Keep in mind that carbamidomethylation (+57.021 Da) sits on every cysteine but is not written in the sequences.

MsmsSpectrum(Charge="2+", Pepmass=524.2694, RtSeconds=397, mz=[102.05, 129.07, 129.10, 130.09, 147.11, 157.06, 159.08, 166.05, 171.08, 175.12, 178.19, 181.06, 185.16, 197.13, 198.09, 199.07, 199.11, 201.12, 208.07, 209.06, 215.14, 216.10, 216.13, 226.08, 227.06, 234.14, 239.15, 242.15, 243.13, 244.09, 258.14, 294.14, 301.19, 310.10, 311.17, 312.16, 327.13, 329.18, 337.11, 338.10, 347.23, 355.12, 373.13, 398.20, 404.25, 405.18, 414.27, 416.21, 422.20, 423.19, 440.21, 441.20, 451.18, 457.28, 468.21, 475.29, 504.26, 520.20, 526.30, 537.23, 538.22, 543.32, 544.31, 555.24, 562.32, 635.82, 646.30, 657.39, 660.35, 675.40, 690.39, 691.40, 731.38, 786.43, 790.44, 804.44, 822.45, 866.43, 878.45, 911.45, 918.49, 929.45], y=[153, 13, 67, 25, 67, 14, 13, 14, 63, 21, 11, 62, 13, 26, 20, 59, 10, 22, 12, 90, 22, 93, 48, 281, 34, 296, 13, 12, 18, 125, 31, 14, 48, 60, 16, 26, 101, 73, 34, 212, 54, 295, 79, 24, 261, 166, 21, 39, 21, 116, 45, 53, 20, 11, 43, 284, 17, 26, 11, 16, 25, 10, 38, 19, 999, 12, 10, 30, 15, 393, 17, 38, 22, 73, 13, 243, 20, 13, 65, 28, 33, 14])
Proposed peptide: ENELSAGLSK, almost certain
Mods: none; Molecular formula: C43H74N12O18; Calculated mass: 1046.5244 Da; Precursor error: -0.1 ppm; Backbone bonds with an ion: 9 of 9; Measured neutral mass: 1046.524 Da; Order not fixed by the main ion series: none
Marked peaks:
- 562.32: y6
- 675.40: y7
- 234.14: y2
- 355.12: b3-H2O
- 475.29: y5
- 226.08: b2-H2O
- 404.25: y4
- 804.44: y8
- 102.05: a1
- 244.09: b2
- 216.10: a2
- 373.13: b3
- 786.43: y8-H2O
- 329.18: int(LSAG)
- 129.10: y1-H2O
- 147.11: y1
- 347.23: y3
- 216.13: y2-H2O
- 468.21: b4-H2O
- 544.31: y6-H2O
- 227.06: b2-NH3
- 918.49: y9
- 657.39: y7-H2O
- 130.09: y1-NH3
- 201.12: int(LS)
- 215.14: int(EL-CO)
- 555.24: b5-H2O
- 243.13: int(EL)
- 129.07: int(AG)
- 159.08: int(SA)
- 242.15: int(AGL)
- 457.28: y5-H2O

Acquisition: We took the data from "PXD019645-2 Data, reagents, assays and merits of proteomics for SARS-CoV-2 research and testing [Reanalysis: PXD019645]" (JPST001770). Digestion was done with trypsin. Instrument used: Orbitrap Fusion Lumos.